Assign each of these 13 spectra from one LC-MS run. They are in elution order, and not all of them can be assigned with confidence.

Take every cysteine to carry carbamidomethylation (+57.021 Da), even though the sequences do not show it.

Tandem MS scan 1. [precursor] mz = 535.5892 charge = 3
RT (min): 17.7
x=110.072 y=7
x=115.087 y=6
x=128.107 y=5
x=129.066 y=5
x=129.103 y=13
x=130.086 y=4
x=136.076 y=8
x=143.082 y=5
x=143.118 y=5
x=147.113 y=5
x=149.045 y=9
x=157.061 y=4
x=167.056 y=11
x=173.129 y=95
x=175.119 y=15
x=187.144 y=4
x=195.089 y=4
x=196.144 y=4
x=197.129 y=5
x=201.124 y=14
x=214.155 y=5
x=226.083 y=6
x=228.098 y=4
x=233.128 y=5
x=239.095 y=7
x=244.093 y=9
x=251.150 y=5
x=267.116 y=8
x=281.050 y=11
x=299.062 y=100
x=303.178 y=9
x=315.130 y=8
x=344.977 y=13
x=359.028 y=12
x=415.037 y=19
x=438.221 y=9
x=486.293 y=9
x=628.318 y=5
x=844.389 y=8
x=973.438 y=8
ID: ASESNQPSPGSTLSSR (60%)
Annotated peaks: 175.119 = y1

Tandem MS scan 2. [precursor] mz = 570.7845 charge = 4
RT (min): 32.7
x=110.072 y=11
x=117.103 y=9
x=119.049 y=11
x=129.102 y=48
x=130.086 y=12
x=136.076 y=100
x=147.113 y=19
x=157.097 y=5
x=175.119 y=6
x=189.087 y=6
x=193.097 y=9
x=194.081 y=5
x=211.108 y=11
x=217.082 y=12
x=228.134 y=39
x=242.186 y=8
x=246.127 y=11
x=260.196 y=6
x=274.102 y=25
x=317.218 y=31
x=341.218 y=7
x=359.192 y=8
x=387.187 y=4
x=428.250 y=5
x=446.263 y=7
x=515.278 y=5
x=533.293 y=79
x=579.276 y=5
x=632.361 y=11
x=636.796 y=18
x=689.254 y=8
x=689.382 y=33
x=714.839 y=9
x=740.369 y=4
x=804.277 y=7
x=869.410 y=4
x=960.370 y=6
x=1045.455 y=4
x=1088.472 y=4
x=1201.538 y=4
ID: VQLKDGSYHEDVGYGVSEGLK (99%)
Calculated monoisotopic mass: 2279.1070 Da; Protein: DNA repair protein RAD52 homolog (RAD52, P43351); Taxon: Homo sapiens; Residues the ladder does not order: V1-Q2, K4-E10, V12-G13
Annotated peaks: 147.113 = y1, 260.196 = y2, 317.218 = y3, 446.263 = y4, 533.293 = y5, 632.361 = y6, 689.382 = y7, 228.134 = b2, 341.218 = b3, 579.276 = b10(2+), 636.796 = b11(2+), 714.839 = b13(2+), 129.102 = y1-18, 130.086 = y1-17, 242.186 = y2-18, 428.250 = y4-18, 515.278 = y5-18, 211.108 = b2-17, 157.097 = int. VG, 189.087 = int. SE-28, 217.082 = int. SE, 274.102 = int. SEG, 387.187 = int. SEGL, 110.072 = immonium H, 136.076 = immonium Y

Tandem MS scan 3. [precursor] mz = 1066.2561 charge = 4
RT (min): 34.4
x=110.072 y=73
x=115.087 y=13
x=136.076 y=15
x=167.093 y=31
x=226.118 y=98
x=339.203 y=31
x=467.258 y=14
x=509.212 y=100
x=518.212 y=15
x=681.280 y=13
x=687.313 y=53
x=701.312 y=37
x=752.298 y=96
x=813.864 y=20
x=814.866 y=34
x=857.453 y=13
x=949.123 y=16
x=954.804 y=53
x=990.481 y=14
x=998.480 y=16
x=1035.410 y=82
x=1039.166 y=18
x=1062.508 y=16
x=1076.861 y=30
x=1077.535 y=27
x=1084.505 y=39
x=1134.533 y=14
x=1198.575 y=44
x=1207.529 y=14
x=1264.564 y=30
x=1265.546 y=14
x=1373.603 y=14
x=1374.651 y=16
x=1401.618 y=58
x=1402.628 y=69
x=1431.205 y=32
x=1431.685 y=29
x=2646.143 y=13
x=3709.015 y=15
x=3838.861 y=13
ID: YNSCRPNMALGHPQLQQVTSPSRPSHAVIPADQDCSSR (90%)
Calculated monoisotopic mass: 4260.9964 Da; Protein: DNA repair protein RAD52 homolog (RAD52, P43351); Taxon: Homo sapiens; Residues the ladder does not order: Y1-R5, P6-L10, P13-Q14, L15-Q17, T19-S20, P21-I29, P30-D32, Q33-D34, C35-R38
Annotated peaks: 509.212 = y4, 752.298 = y6, 1035.410 = y9, 518.212 = y9(2+), 990.481 = y18(2+), 1084.505 = y20(2+), 1431.205 = y26(2+), 681.280 = b5, 1207.529 = b10, 1264.564 = b11, 1401.618 = b12, 701.312 = b12(2+), 813.864 = b14(2+), 998.480 = b17(2+), 226.118 = int. PQ, 339.203 = int. PQL, 467.258 = int. PQLQ, 110.072 = immonium H, 136.076 = immonium Y, 1402.628 = b12 13C

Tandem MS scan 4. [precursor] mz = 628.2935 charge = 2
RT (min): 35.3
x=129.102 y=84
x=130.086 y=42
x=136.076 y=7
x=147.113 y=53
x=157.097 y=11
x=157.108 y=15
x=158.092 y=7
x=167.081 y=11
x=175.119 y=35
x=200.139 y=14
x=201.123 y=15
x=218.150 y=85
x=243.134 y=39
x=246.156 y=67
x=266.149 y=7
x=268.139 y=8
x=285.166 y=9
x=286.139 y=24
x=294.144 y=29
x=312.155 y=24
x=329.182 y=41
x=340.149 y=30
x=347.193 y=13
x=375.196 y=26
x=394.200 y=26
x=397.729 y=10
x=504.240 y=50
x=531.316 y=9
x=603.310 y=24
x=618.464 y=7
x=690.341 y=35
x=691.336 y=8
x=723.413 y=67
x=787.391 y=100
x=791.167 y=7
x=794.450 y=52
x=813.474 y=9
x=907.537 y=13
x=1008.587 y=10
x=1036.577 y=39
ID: [-17.0265]-QDLEPSVEEAR (99%)
Calculated monoisotopic mass: 1254.5728 Da; Protein: DNA repair protein RAD52 homolog (RAD52, P43351); Taxon: Homo sapiens; Residues the ladder does not order: Q1-L3
Annotated peaks: 175.119 = y1, 246.156 = y2, 375.196 = y3, 504.240 = y4, 603.310 = y5, 690.341 = y6, 787.391 = y7, 394.200 = y7(2+), 340.149 = b3, 157.108 = y1-18, 158.092 = y1-17, 312.155 = a3
Another precursor seems to contribute: RQPILDAIEAK (2+, m/z 627.36): 147.113 = y1, 218.150 = y2, 285.166 = b2, 347.193 = y3, 531.316 = y5, 723.413 = b6, 794.450 = b7, 907.537 = b8, 1036.577 = b9

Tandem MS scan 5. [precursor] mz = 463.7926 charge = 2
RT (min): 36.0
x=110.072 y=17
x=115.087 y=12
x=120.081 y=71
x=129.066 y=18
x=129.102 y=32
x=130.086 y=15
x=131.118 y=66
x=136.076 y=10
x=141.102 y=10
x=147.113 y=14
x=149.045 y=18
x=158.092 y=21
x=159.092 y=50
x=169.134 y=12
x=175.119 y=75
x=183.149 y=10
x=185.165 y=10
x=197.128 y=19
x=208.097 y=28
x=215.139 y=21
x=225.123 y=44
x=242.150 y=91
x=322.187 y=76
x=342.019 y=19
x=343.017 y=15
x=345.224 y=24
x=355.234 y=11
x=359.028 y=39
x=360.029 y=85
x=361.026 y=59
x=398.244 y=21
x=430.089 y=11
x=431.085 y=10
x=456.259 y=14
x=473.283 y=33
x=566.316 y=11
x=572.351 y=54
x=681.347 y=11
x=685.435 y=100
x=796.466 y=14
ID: LQLVQGIR (99%)
Calculated monoisotopic mass: 925.5709 Da; Protein: Protein PAT1 homolog 1 (PATL1, Q86TB9); Taxon: Homo sapiens; Residues the ladder does not order: L1-Q2, G6-I7
Annotated peaks: 175.119 = y1, 345.224 = y3, 473.283 = y4, 572.351 = y5, 685.435 = y6, 242.150 = b2, 355.234 = b3, 158.092 = y1-17, 456.259 = y4-17, 796.466 = y7-17, 225.123 = b2-17

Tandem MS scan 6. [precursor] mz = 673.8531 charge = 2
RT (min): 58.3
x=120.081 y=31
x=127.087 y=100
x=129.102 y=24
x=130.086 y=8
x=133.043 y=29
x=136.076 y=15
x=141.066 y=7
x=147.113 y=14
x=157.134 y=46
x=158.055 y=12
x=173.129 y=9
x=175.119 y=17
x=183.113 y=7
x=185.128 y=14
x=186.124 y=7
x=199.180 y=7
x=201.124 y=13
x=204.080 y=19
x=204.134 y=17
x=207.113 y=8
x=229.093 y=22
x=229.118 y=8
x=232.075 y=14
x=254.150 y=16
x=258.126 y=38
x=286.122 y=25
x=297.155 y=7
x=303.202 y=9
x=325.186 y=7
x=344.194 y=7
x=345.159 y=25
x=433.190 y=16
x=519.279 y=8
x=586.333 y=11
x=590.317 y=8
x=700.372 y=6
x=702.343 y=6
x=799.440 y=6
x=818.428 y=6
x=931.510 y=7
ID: AICALDLASEVGK (99%)
Calculated monoisotopic mass: 1345.6912 Da; Protein: WD repeat-containing protein 54 (WDR54, Q9H977); Taxon: Homo sapiens; Residues the ladder does not order: A1-I2, D6-L7, S9-E10
Annotated peaks: 147.113 = y1, 204.134 = y2, 303.202 = y3, 519.279 = y5, 590.317 = y6, 818.428 = y8, 931.510 = y9, 185.128 = b2, 345.159 = b3, 129.102 = y1-18, 130.086 = y1-17, 186.124 = y2-18, 157.134 = a2, 133.043 = immonium C(cam)

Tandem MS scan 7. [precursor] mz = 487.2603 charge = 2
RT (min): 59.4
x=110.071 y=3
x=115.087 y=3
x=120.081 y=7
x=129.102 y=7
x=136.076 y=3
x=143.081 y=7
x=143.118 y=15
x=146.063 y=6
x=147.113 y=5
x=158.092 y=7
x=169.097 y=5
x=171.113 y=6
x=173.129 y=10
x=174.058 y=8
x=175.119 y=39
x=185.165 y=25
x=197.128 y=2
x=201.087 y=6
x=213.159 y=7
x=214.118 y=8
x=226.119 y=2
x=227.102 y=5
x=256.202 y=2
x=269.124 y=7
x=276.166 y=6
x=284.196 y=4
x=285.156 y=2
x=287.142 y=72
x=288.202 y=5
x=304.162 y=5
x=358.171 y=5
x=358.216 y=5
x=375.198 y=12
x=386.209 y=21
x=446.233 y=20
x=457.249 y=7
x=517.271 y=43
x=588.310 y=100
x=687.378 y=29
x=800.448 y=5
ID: [+42.0106]-MLVAAAAER (99%)
Calculated monoisotopic mass: 972.5063 Da; Protein: Methyltransferase-like 26 (METTL26, Q96S19); Taxon: Homo sapiens; Residues the ladder does not order: none
Annotated peaks: 175.119 = y1, 304.162 = y2, 375.198 = y3, 446.233 = y4, 517.271 = y5, 588.310 = y6, 687.378 = y7, 174.058 = b1, 287.142 = b2, 386.209 = b3, 457.249 = b4, 158.092 = y1-17, 358.171 = y3-17, 146.063 = a1, 358.216 = a3, 115.087 = int. AA-28, 143.081 = int. AA, 143.118 = int. VA-28, 171.113 = int. VA, 185.165 = int. LV-28, 201.087 = int. AE, 213.159 = int. LV, 214.118 = int. AAA, 284.196 = int. LVA, 285.156 = int. AAAA

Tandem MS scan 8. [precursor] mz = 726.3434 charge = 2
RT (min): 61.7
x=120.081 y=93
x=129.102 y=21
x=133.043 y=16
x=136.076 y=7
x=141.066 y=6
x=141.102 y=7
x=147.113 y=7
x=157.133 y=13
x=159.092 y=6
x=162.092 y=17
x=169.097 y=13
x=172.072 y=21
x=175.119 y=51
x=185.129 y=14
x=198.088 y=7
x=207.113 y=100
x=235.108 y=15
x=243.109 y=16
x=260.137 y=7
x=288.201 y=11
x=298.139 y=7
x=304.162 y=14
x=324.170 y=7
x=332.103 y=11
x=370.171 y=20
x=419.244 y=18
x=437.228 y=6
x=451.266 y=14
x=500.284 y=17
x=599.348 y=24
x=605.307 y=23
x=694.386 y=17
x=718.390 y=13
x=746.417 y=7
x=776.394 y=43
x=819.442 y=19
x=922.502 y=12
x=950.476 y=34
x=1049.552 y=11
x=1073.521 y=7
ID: AGGGCVMTIGEMLR (99%)
Calculated monoisotopic mass: 1450.6731 Da; Protein: Pre-mRNA-splicing factor 38B (PRPF38B, Q5VTL8); Taxon: Homo sapiens; Residues the ladder does not order: A1-G4, G10-E11
Annotated peaks: 175.119 = y1, 288.201 = y2, 419.244 = y3, 605.307 = y5, 718.390 = y6, 819.442 = y7, 950.476 = y8, 1049.552 = y9, 243.109 = b4, 172.072 = int. GGG, 332.103 = int. GGGC, 133.043 = immonium C(cam)

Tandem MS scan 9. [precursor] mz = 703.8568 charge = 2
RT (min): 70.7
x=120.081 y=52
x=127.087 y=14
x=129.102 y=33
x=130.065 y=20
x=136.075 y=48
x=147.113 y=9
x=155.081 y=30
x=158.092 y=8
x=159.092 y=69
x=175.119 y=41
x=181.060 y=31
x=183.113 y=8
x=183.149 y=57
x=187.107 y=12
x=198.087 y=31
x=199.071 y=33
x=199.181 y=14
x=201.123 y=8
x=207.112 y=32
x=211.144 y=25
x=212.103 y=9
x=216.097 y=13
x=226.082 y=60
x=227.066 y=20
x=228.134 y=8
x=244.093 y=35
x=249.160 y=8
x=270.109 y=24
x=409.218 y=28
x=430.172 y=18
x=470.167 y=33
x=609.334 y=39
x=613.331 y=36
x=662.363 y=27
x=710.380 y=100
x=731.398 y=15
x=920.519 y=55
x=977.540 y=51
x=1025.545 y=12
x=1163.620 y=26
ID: QDWGPITSISFR (99%)
Calculated monoisotopic mass: 1405.6990 Da; Protein: WD repeat-containing protein 36 (WDR36, Q8NI36); Taxon: Homo sapiens; Residues the ladder does not order: Q1-D2, P5-I6, S8-I9, S10-F11
Annotated peaks: 175.119 = y1, 409.218 = y3, 609.334 = y5, 710.380 = y6, 920.519 = y8, 977.540 = y9, 1163.620 = y10, 244.093 = b2, 430.172 = b3, 158.092 = y1-17, 226.082 = b2-18, 227.066 = b2-17, 470.167 = b4-17, 216.097 = a2, 127.087 = int. GP-28, 155.081 = int. GP, 183.113 = int. SI-18, 183.149 = int. PI-28, 201.123 = int. SI, 211.144 = int. PI, 120.081 = immonium F, 159.092 = immonium W

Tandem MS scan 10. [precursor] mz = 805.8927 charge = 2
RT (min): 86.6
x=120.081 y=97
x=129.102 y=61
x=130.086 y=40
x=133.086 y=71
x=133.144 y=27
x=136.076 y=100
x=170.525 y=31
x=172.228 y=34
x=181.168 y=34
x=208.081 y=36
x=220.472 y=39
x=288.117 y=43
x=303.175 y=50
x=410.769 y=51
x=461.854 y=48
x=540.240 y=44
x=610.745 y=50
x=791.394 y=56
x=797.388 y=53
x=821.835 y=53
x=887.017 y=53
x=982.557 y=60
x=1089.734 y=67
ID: KEEEMRQMFVQR (60%)
Annotated peaks: 303.175 = y2, 791.394 = y6-17, 797.388 = prec-17(2+), 120.081 = immonium F

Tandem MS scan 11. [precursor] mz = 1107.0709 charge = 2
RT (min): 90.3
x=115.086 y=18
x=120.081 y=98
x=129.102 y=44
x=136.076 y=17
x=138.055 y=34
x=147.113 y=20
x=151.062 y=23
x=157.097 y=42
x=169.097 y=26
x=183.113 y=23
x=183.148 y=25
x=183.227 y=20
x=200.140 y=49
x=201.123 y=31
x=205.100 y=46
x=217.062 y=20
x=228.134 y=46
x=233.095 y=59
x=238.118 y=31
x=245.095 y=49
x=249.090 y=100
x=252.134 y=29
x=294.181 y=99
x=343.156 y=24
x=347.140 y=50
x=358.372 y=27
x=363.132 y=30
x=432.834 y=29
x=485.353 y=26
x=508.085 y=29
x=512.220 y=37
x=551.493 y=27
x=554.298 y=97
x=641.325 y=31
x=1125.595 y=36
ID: TMNLNPM[+15.9949]ILTNILSSPYFK (80%); else TM[+15.9949]NLNPMILTNILSSPYFK (10%)
These differ only in where the modification sits.
Protein: Pre-mRNA-splicing factor 38B (PRPF38B, Q5VTL8); Taxon: Homo sapiens
Annotated peaks for the leading candidate: 147.113 = y1, 294.181 = y2, 554.298 = y4, 641.325 = y5, 233.095 = b2, 347.140 = b3, 129.102 = y1-18, 205.100 = a2, 120.081 = immonium F, 136.076 = immonium Y

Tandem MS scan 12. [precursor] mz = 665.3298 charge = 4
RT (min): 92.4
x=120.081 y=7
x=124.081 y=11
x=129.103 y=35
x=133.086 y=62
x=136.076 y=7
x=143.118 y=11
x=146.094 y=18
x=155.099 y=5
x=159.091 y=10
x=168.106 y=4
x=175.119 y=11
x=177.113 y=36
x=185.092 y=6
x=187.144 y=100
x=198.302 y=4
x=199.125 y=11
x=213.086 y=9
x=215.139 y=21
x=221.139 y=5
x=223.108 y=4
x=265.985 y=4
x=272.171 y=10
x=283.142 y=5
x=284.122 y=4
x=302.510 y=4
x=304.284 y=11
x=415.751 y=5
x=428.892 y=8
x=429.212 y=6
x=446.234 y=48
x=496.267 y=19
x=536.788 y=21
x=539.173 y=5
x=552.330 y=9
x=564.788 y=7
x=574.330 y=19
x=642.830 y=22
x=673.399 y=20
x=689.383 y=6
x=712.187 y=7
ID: TLEDNSEKWAVTPDAGDGVVKPSSR (90%)
Calculated monoisotopic mass: 2657.2933 Da; Protein: DNA repair protein RAD52 homolog (RAD52, P43351); Taxon: Homo sapiens; Residues the ladder does not order: T1-L2, E3-T12, P13-D14, A15-V19, P22-S24
Annotated peaks: 175.119 = y1, 446.234 = y4, 574.330 = y5, 673.399 = y6, 536.788 = y11(2+), 642.830 = y13(2+), 428.892 = y13(3+), 215.139 = b2, 429.212 = y4-17, 187.144 = a2, 185.092 = int. PS, 213.086 = int. PD, 284.122 = int. PDA, 159.091 = immonium W

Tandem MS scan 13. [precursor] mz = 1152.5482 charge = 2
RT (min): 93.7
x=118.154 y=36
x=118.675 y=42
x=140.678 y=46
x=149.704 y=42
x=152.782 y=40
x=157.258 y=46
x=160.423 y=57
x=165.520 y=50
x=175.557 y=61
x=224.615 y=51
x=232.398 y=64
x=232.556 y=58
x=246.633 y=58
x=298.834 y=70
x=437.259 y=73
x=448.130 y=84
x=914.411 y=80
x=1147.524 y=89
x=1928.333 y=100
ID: TIQEVLEEQSEDEDREAKR (60%)
Annotated peaks: 1147.524 = y9

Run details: The biological source of the sample is Homo sapiens. Cells lysed in HEPES/Triton buffer, anti-FLAG M2 agarose immunoprecipitation, SDS elution, short SDS-PAGE run, in-gel trypsin digestion, nanoLC-MS/MS on Q Exactive. Experimental condition: strain: HEK293T; material: cells; treatment: RAD52-FLAG bait; extract: anti-FLAG immunoprecipitation. Proteolysis: trypsin. Fragmentation was carried out by HCD, with Q Exactive as the instrument.